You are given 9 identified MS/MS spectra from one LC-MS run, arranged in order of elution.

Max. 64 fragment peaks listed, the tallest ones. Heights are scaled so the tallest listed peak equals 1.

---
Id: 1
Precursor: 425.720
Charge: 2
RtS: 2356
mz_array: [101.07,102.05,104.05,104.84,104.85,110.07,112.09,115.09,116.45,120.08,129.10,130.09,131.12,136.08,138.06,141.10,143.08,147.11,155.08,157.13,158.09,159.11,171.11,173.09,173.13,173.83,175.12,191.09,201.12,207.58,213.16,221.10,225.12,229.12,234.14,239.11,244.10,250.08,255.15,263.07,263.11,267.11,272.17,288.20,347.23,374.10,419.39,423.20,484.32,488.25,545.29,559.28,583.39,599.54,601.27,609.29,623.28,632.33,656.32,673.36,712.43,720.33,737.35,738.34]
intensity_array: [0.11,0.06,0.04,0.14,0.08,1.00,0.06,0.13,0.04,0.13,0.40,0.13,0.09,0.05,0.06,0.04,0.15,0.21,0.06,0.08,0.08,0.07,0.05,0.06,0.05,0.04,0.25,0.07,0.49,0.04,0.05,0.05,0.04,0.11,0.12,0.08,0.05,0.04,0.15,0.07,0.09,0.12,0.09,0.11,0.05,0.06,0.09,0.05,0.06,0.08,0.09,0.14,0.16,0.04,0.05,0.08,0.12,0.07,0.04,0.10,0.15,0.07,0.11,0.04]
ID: IQDM(ox)LSK
Est. probability: 90%
What each peak is: 129.10 y1-H2O; 147.11 y1; 130.09 y1-NH3; 234.14 y2; 737.35 y6; 101.07 imm. Q; 673.36 y6-CH4SO; 545.29 y5-CH4SO; 609.29 y5; 720.33 y6-NH3; 347.23 y3; 104.05 imm. M; 225.12 b2-NH3

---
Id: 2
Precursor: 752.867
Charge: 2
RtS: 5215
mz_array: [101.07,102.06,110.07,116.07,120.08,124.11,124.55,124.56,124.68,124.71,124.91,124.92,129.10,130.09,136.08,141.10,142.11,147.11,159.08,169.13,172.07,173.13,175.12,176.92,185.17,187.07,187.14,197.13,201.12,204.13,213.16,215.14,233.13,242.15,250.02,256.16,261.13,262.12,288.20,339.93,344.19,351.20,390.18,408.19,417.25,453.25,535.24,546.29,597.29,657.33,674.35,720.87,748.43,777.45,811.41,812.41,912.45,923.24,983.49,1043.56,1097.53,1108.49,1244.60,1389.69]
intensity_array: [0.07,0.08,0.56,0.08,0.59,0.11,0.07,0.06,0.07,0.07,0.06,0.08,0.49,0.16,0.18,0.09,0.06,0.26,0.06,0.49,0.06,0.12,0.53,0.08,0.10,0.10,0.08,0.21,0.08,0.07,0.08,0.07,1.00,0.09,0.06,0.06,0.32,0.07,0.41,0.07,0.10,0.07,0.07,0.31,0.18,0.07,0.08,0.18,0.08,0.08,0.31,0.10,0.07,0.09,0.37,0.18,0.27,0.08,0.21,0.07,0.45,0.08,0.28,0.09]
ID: M(ox)LFNATHQEELR
Est. probability: 99%
What each peak is: 233.13 a2; 120.08 imm. F; 110.07 imm. H; 175.12 y1; 1097.53 y9; 288.20 y2; 811.41 y6; 261.13 b2; 674.35 y5; 408.19 b3; 1244.60 y10; 912.45 y7; 983.49 y8; 197.13 b2-CH4SO; 546.29 y4; 417.25 y3; 344.19 b3-CH4SO; 720.87 p-CH4SO^2; 102.06 imm. E; 262.12 internal FN; 390.18 b3-H2O; 101.07 imm. Q

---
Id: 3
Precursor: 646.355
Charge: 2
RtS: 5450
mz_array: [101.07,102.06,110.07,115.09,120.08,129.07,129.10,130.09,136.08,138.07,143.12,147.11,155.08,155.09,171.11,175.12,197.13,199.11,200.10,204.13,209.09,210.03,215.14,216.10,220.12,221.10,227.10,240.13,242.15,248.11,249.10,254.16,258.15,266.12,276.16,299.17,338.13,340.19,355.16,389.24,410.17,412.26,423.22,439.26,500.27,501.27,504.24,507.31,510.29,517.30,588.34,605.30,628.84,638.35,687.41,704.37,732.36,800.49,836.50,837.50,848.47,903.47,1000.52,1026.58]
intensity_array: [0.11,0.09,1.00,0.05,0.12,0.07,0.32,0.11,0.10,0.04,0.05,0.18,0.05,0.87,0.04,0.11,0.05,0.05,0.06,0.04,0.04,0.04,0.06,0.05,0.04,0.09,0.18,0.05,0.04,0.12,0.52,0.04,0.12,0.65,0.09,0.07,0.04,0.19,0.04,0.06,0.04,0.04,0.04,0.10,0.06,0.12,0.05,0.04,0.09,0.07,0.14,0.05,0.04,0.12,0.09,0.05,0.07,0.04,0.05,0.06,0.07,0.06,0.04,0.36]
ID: HQPEIVAQLEK
Est. probability: 99%
What each peak is: 110.07 imm. H; 266.12 b2; 249.10 b2-NH3; 1026.58 y9; 129.10 y1-H2O; 340.19 internal PEI; 147.11 y1; 227.10 internal PE; 588.34 y5; 258.15 y2-H2O; 248.11 b2-H2O; 638.35 internal PEIVAQ; 101.07 imm. Q; 130.09 y1-NH3; 439.26 internal PEIV; 102.06 imm. E; 276.16 y2; 510.29 internal PEIVA; 687.41 y6; 299.17 internal VAQ; 517.30 y4; 200.10 internal AQ; 389.24 y3; 903.47 b8; 500.27 y4-NH3; 143.12 internal VA-CO; 199.11 internal PE-CO; 704.37 b6; 605.30 b5; 355.16 internal QPE; 412.26 internal IVAQ; 209.09 internal PE-H2O; 800.49 y7; 242.15 internal QL; 171.11 internal VA

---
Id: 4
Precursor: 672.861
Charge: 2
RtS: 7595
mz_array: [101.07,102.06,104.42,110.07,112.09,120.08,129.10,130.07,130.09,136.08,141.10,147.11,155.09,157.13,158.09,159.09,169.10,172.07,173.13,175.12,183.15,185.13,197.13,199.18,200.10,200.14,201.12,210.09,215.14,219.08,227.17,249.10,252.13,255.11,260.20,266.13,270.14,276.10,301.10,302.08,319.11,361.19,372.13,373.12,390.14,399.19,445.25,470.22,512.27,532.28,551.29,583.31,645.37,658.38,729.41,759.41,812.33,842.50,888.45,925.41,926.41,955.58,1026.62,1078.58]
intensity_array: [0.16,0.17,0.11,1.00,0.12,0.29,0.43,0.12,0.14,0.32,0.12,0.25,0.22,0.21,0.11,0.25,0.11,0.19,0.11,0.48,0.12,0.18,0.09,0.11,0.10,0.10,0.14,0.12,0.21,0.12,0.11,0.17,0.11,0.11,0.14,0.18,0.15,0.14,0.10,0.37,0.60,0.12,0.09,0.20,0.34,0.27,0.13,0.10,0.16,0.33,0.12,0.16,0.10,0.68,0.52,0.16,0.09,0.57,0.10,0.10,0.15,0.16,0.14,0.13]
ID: NGM(ox)AIIAPTAELK
Est. probability: 99%
What each peak is: 658.38 y6; 319.11 b3; 842.50 y8; 729.41 y7; 129.10 y1-H2O; 302.08 b3-NH3; 390.14 b4; 399.19 internal PTAE; 147.11 y1; 373.12 b4-NH3; 172.07 b2; 102.06 imm. E; 512.27 internal PTAEL; 955.58 y9; 270.14 internal APT; 1026.62 y10; 276.10 internal GM(ox)A; 260.20 y2; 130.09 y1-NH3; 252.13 internal APT-H2O; 255.11 b3-CH4SO; 301.10 b3-H2O; 372.13 b4-H2O
Looks chimeric with: WGSGHTDAIVTENLSAAQR, charge 3, m/z 671.66; its peaks: 175.12 y1; 445.25 y4; 532.28 y5; 645.37 y6; 759.41 y7; 812.33 b8; 888.45 y8; 925.41 b9

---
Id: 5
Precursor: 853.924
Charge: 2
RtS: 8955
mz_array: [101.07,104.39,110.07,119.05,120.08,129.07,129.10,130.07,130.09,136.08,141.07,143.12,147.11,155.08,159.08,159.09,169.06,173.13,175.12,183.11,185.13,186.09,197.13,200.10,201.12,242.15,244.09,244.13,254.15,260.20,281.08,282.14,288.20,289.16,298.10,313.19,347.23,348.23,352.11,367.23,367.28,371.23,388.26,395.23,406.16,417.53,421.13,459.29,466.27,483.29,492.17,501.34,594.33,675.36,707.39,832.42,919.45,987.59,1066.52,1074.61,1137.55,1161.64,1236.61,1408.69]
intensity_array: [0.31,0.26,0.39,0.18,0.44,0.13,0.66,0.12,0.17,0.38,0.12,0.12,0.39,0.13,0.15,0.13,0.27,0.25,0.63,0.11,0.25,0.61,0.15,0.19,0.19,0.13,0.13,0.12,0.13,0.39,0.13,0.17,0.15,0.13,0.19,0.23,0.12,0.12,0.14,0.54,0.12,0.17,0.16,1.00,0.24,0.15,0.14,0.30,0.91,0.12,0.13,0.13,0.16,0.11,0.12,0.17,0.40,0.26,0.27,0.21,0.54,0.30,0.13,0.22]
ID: GQLDGVAFSGTEQELR
Est. probability: 99%
What each peak is: 175.12 y1; 186.09 b2; 1137.55 y10; 120.08 imm. F; 919.45 y8; 101.07 imm. Q; 1066.52 y9; 169.06 b2-NH3; 1408.69 y13; 832.42 y7; 282.14 b3-NH3; 288.20 y2; 1236.61 y11

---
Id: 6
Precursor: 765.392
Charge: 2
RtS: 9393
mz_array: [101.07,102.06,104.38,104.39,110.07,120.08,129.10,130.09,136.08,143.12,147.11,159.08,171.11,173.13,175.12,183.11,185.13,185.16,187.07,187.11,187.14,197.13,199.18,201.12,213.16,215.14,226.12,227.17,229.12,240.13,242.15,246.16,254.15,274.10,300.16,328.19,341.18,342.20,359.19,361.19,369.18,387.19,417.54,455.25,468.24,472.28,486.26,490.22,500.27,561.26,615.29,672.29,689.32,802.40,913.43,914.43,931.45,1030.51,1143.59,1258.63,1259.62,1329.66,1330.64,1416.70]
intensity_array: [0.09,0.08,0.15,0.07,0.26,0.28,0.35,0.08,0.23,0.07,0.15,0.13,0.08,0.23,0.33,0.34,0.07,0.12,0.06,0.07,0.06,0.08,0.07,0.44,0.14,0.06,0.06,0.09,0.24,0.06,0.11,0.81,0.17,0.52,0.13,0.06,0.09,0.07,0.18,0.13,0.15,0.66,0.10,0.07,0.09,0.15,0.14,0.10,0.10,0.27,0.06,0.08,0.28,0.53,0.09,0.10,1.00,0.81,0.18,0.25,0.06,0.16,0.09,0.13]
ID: ISADLVELQAEDAR
Est. probability: 99%
What each peak is: 931.45 y8; 246.16 y2; 1030.51 y9; 387.19 b4; 802.40 y7; 274.10 internal SAD; 201.12 b2; 183.11 b2-H2O; 175.12 y1; 689.32 y6; 561.26 y5; 1258.63 y11; 229.12 internal DL; 173.13 a2; 1143.59 y10; 359.19 a4; 254.15 b3-H2O; 1329.66 y12; 369.18 b4-H2O; 472.28 a5; 213.16 internal LV; 159.08 internal SA; 361.19 y3; 1416.70 y13; 300.16 internal ADL; 185.16 internal LV-CO; 242.15 internal LQ; 490.22 y4; 500.27 b5; 914.43 y8-H2O M+1; 913.43 y8-H2O; 101.07 imm. Q; 672.29 y6-NH3; 102.06 imm. E; 342.20 internal LVE; 328.19 internal DLV; 187.07 internal AD

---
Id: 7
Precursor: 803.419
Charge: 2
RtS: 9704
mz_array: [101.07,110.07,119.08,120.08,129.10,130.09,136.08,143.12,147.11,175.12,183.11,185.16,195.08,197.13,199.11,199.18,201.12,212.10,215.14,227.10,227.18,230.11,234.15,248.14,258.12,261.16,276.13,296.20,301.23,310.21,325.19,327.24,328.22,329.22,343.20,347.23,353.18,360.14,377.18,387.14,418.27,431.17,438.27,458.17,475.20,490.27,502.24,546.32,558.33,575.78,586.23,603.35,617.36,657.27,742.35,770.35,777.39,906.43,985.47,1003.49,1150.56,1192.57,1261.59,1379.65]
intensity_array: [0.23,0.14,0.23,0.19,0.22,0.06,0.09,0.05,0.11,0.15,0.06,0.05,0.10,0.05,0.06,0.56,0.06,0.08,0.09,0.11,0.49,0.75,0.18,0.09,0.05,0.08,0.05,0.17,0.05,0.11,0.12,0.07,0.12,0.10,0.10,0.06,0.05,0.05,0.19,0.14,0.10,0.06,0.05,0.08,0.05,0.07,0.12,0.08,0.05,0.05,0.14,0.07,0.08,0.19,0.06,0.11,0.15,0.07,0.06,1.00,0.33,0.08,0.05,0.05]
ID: LLTQFPEC(cam)AQALSK
Est. probability: 99%
What each peak is: 1003.49 y9; 230.11 internal TQ; 199.18 a2; 227.18 b2; 1150.56 y10; 101.07 imm. Q; 129.10 y1-H2O; 377.18 internal TQF; 120.08 imm. F; 657.27 internal PEC(cam)AQA; 234.15 y2; 777.39 y7; 387.14 internal PEC(cam); 586.23 internal PEC(cam)AQ; 328.22 b3; 502.24 y9^2; 325.19 internal LTQ-H2O; 310.21 b3-H2O; 227.10 internal PE; 147.11 y1; 329.22 y3-H2O; 343.20 internal LTQ; 418.27 y4; 215.14 internal LT; 248.14 internal QF-CO; 546.32 y5; 617.36 y6; 458.17 internal PEC(cam)A; 212.10 internal TQ-H2O; 906.43 y8; 603.35 b5; 490.27 internal LTQF; 431.17 internal C(cam)AQA; 347.23 y3; 130.09 y1-NH3; 183.11 internal LS-H2O; 201.12 internal LS; 199.11 internal PE-CO; 985.47 y9-H2O; 1261.59 y11-NH3; 360.14 internal C(cam)AQ; 276.13 internal QF; 438.27 b4-H2O; 197.13 internal LT-H2O; 575.78 y10^2

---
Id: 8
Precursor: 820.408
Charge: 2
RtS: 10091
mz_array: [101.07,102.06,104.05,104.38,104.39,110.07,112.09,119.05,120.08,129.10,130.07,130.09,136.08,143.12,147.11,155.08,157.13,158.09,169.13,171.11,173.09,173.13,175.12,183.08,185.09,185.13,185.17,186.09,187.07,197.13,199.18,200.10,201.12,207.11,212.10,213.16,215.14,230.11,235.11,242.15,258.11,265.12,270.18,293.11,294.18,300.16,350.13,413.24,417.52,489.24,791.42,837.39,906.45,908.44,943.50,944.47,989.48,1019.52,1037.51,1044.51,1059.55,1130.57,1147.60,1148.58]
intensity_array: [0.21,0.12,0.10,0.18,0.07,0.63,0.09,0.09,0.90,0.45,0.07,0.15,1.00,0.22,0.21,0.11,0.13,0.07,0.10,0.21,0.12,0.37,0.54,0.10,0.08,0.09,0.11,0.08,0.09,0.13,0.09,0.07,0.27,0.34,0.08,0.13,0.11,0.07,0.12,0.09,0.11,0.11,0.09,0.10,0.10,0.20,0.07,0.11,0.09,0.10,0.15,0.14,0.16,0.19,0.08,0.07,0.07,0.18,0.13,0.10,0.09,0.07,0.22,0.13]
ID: SIYEGALDFQAAQAR
Est. probability: 90%
What each peak is: 136.08 imm. Y; 120.08 imm. F; 175.12 y1; 173.13 a2; 201.12 b2; 1147.60 y11; 101.07 imm. Q; 300.16 internal ALD; 1019.52 y9; 906.45 y8; 791.42 y7; 102.06 imm. E; 258.11 internal EGA; 242.15 internal GAL; 112.09 imm. R-NH3; 350.13 internal YEG; 158.09 y1-NH3; 1130.57 y11-NH3

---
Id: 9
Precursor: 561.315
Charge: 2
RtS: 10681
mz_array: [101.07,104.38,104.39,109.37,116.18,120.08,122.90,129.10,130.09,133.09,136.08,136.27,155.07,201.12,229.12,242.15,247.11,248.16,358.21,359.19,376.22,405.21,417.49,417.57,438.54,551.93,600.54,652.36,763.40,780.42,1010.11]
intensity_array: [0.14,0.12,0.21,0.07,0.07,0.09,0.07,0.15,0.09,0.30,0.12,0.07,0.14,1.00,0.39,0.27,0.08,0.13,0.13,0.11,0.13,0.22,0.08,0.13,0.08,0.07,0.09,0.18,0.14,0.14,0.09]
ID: DLIQYLQTK
Est. probability: 99%
What each peak is: 201.12 a2; 229.12 b2; 242.15 internal IQ; 405.21 internal IQY; 652.36 y5; 129.10 y1-H2O; 763.40 y6-NH3; 780.42 y6; 101.07 imm. Q; 248.16 y2; 358.21 y3-H2O; 376.22 y3; 136.08 imm. Y; 359.19 y3-NH3; 130.09 y1-NH3

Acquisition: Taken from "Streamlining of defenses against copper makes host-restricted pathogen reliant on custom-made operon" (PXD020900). The sample was obtained from Bordetella bronchiseptica. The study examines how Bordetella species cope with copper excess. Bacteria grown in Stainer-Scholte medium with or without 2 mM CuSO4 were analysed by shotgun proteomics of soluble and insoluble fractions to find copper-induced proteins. The sample: material: cells; medium: Stainer-Scholte medium. The peptides come from proteins digested with trypsin. These spectra were measured on Q Exactive.